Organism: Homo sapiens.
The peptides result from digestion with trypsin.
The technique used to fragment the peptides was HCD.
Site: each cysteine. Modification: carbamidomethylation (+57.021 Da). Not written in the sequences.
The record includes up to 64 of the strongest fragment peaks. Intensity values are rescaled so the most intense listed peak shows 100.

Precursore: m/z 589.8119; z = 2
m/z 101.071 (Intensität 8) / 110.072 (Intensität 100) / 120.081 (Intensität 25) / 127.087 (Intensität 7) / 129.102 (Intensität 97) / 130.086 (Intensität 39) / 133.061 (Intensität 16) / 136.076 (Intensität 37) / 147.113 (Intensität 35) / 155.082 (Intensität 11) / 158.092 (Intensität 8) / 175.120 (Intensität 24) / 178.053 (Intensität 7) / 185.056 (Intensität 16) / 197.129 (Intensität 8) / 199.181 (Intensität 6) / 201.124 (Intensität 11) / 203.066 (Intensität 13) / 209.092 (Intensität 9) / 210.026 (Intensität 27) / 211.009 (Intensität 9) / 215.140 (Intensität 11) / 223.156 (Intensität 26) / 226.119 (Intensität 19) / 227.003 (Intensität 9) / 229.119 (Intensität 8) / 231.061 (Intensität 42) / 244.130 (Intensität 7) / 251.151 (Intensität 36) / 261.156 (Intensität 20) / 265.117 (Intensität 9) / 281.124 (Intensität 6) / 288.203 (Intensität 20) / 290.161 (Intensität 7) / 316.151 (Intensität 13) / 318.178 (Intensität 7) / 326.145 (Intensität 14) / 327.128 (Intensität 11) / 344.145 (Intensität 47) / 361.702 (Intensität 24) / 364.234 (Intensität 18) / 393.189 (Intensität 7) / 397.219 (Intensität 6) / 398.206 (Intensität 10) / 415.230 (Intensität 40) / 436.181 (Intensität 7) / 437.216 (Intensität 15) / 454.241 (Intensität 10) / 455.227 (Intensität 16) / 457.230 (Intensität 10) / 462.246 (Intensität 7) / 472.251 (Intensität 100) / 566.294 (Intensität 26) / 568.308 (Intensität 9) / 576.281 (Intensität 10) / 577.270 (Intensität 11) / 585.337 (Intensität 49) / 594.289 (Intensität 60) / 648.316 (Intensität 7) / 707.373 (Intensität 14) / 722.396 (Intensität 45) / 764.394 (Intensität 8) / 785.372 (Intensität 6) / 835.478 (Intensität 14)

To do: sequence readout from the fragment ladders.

The precursor m/z of 589.8119 at charge 2+ translates to a neutral mass of 1177.609 Da.

The y series is read from the C-terminus and starts from water plus a proton (19.018):
y1 147.113: +128.095 = K
y2 261.156: +114.043 = N
y3 318.178: +57.022 = G
y4 415.230: +97.052 = P
y5 472.251: +57.021 = G
y6 585.337: +113.086 = L/I
y7 722.396: +137.059 = H
y8 835.478: +113.082 = L/I
From the final y ion to the whole peptide (MH+): 343.14 = residues not identified by this step

Stepping through the b ions from the N-terminus, beginning from a proton (1.007):
b2 231.061: +230.054 = perhaps D + D
b3 344.145: +113.084 = L/I
b4 457.230: +113.085 = L/I
b5 594.289: +137.059 = H
b6 707.373: +113.084 = L/I
b7 764.394: +57.021 = G

So far the sequence reads <230.054>LLHLGPGNK, with masses in place of the unread parts. L stands for leucine or isoleucine, which have the same mass.

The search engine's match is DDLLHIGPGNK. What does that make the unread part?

- DD: calculated 230.054, observed 230.054
The peptide's calculated mass is 1177.609 Da.

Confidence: secure, 99%
Annotation:
immonium H	110.072
GP-CO internal	127.087
y1-H2O	129.102
y1-NH3	130.086
y1	147.113
GP internal	155.082
DL-CO internal	201.124
a2	203.066
LH-CO internal	223.156
DL internal	229.119
b2	231.061
y2-NH3	244.130
LH internal	251.151
y2	261.156
a3	316.151
y3	318.178
GPGN internal	326.145
b3	344.145
y7++	361.702
LLH internal	364.234
y4-H2O	397.219
y4-NH3	398.206
y4	415.230
y5-NH3	455.227
b4	457.230
y5	472.251
a5	566.294
y6-NH3	568.308
b5-H2O	576.281
y6	585.337
b5	594.289
b6	707.373
y7	722.396
b7	764.394
y8	835.478